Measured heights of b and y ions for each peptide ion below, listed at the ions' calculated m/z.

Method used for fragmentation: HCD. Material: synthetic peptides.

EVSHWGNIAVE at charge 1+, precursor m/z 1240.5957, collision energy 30
453.209	100	b4
639.289	83	b5
696.310	42	b6
788.394	15	y7
810.353	99	b7
923.437	98	b8
925.453	19	y8
994.474	86	b9
1012.485	15	y9
1093.542	41	b10

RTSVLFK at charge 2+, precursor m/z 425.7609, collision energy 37
147.113	87	y1
294.181	26	y2
345.188	21	b3
444.257	100	b4
557.341	87	b5
704.409	9	b6

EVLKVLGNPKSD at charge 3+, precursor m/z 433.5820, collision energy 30
134.045	13	y1
221.077	8	y2
223.616	27	y4++
229.118	6	b2
280.637	2	y5++
349.172	13	y3
365.690	1	y7++
415.224	1	y8++
446.225	100	y4
479.272	20	y9++
535.814	17	y10++
560.267	8	y5
569.366	2	b5
585.348	1	y11++
617.289	27	y6
730.373	12	y7
739.471	3	b7
829.441	14	y8

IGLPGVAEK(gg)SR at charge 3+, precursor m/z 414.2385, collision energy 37
171.113	17	b2
175.119	15	y1
262.151	20	y2
284.197	4	b3
352.688	1	y5++
402.222	1	y6++
438.271	8	b5
479.259	19	y8++
504.289	40	y3
537.340	2	b6
633.331	47	y4
704.369	100	y5
803.437	27	y6
860.458	72	y7
957.511	16	y8

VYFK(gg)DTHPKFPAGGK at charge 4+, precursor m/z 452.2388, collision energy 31
147.113	16	y1
204.134	14	y2
215.126	27	y5++
261.156	36	y3
263.139	31	b2
288.661	4	y6++
313.512	1	y9+++
332.193	25	y4
347.194	7	y10+++
352.708	5	y7++
401.235	100	y8++
410.207	2	b3
429.246	73	y5
466.249	5	y12+++
469.764	12	y9++
515.272	87	y13+++
515.933	25	b12+++
520.288	33	y10++
534.940	4	b13+++
569.626	31	y14+++
576.314	56	y6
577.801	69	y11++
615.817	2	b9++
689.351	2	b10++
698.870	86	y12++
704.409	18	y7
767.372	3	b5
772.404	39	y13++
773.396	9	b12++
801.462	78	y8
1039.568	4	y10
1154.595	3	y11

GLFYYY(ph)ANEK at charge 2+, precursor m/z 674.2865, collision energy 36
147.113	12	y1
171.113	29	b2
276.155	11	y2
318.181	26	b3
390.198	32	y3
434.168	7	y6++
461.235	48	y4
515.700	5	y7++
704.265	59	y5
867.328	100	y6
1030.392	51	y7
1177.460	9	y8

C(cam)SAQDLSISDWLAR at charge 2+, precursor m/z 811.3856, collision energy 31
175.119	14	y1
246.156	10	y2
248.070	33	b2
319.107	32	b3
359.240	5	y3
447.166	15	b4
545.319	30	y4
562.193	18	b5
660.346	11	y5
675.277	5	b6
747.378	53	y6
860.462	36	y7
947.495	100	y8
1060.579	46	y9
1175.605	53	y10
1303.664	31	y11
1374.701	24	y12

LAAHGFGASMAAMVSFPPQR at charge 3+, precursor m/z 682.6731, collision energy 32
175.119	9	y1
249.145	16	y4++
322.679	3	y5++
393.224	4	b4
400.230	12	y3
406.706	4	b9++
472.226	15	b10++
481.250	3	y8++
497.283	93	y4
507.745	38	b11++
543.263	22	b12++
597.314	4	b6
608.784	2	b13++
644.352	37	y5
654.336	3	b7
725.373	9	b8
731.383	100	y6
775.368	2	b16++
812.405	16	b9
830.452	43	y7
943.445	15	b10
961.492	21	y8
1014.483	21	b11
1032.530	10	y9
1085.520	56	b12
1103.567	3	y10
1216.560	16	b13

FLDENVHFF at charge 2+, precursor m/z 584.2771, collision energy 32
166.086	5	y1
261.160	33	b2
313.155	13	y2
376.187	13	b3
428.203	2	b7++
450.214	93	y3
505.229	2	b4
510.743	2	y8++
549.282	8	y4
619.272	2	b5
663.325	15	y5
718.341	4	b6
792.367	19	y6
855.400	14	b7
907.394	100	y7
1002.468	3	b8
1020.479	25	y8

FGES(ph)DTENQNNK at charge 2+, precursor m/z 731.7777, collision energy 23
147.113	28	y1
205.097	34	b2
261.156	36	y2
334.140	46	b3
375.199	51	y3
503.257	31	y4
616.165	52	b5
617.300	100	y5
629.733	20	y10++
658.244	37	y11++
746.343	54	y6
846.255	35	b7
847.390	96	y7
960.298	28	b8
962.417	48	y8
1088.357	21	b9
1129.416	47	y9
1202.400	28	b10

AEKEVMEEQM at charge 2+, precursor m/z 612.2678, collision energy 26
150.058	82	y1
201.087	32	b2
278.117	67	y2
329.182	14	b3
407.159	30	y3
409.192	8	b7++
458.225	32	b4
473.713	47	b8++
536.202	14	y4
537.742	25	b9++
557.293	100	b5
667.243	38	y5
688.333	89	b6
766.311	7	y6
817.376	97	b7
946.419	96	b8
1023.449	31	y8
1074.477	63	b9